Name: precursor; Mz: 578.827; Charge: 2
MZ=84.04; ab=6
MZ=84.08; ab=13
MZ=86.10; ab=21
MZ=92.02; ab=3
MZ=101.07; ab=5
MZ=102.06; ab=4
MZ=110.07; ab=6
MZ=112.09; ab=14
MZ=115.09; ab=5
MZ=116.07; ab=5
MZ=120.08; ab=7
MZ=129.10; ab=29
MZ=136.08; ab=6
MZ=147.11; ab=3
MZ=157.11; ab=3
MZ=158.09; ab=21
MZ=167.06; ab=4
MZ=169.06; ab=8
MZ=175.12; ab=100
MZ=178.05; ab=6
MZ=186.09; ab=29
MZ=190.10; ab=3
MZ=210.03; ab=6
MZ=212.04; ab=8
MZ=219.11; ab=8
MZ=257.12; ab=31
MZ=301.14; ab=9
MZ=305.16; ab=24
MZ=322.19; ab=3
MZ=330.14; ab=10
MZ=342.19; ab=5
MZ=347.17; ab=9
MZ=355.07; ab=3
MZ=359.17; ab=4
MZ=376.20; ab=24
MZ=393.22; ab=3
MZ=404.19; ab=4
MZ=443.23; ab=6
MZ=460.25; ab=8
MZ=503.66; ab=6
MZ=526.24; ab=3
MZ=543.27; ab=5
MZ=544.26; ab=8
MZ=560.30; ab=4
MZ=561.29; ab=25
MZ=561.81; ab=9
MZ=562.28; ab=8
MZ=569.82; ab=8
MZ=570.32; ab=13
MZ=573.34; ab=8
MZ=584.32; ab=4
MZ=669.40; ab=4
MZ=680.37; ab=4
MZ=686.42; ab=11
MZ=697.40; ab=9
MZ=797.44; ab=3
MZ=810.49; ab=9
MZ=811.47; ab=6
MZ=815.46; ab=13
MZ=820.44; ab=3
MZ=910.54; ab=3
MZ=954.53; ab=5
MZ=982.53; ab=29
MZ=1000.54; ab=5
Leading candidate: GQRELIIGDR 99%
Modified residues: none
Theoretical neutral mass: 1155.6360 Da
Explained intensity: 55%
Cleavages seen: 7 of 9
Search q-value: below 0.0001
Precursor neutral mass: 1155.639 Da
Matched peaks: 175.12 = y1 +R, 347.17 = y3 +GD, 460.25 = y4 +I, 573.34 = y5 +I, 686.42 = y6 +L, 815.46 = y7 +E, 186.09 = b2 +GQ, 342.19 = b3 +R, 584.32 = b5 +EL, 697.40 = b6 +I, 810.49 = b7 +I, 982.53 = b9 +GD, 157.11 = y1-H2O, 330.14 = y3-NH3, 443.23 = y4-NH3, 797.44 = y7-H2O, 954.53 = y8-NH3, 169.06 = b2-NH3, 680.37 = b6-NH3, 158.09 = a2, 669.40 = a6, 569.82 = precursor-H2O 2+, 570.32 = precursor-NH3 2+, 84.04 = E-H2O immonium, 86.10 = L/I immonium, 101.07 = Q immonium, 102.06 = E immonium, 112.09 = R-NH3 immonium

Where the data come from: Species listed for the study: Homo sapiens and Mus musculus. Enzymatic digestion was performed using trypsin. Acquired on Q Exactive.